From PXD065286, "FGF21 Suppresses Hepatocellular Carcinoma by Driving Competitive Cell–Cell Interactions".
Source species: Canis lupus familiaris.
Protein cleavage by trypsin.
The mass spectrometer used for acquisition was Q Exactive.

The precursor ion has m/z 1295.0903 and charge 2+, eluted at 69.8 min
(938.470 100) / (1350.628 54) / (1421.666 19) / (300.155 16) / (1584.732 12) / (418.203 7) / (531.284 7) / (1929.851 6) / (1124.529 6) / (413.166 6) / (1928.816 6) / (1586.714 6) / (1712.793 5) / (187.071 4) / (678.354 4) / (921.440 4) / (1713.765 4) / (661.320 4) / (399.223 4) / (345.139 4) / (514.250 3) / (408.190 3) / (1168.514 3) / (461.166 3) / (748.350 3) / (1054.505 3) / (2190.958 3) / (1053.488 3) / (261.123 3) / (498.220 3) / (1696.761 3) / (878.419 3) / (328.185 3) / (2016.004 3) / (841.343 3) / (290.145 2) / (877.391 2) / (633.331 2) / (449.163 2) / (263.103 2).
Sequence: DALVDFSEQYAPEADPYFIQDR 99%
Chemical formula: C117H165N27O40
Calculated mass: 2588.1707 Da
Precursor mass error: -1.8 ppm
Cleavages seen: 17 of 21
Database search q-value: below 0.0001
Measured neutral mass: 2588.166 Da
Residues whose order the peaks leave open: D1-A2, P12-E13, P16-Y17, D21-R22
Matched peaks:
y2 +DR: 290.15
y3 +Q: 418.20
y4 +I: 531.28
y5 +F: 678.35
y7 +PY: 938.47
y8 +D: 1053.49
y9 +A: 1124.53
y11 +PE: 1350.63
y12 +A: 1421.67
y13 +Y: 1584.73
y14 +Q: 1712.79
y18: 2190.96
b2 +DA: 187.07
b3 +L: 300.16
b4 +V: 399.22
b5 +D: 514.25
b6 +F: 661.32
b7 +S: 748.35
b8 +E: 877.39
b10 +QY: 1168.51
y7-NH3: 921.44
int(PY): 261.12
int(DF): 263.10
int(LVD): 328.19
int(SEQ): 345.14
int(PYF): 408.19
int(PEAD): 413.17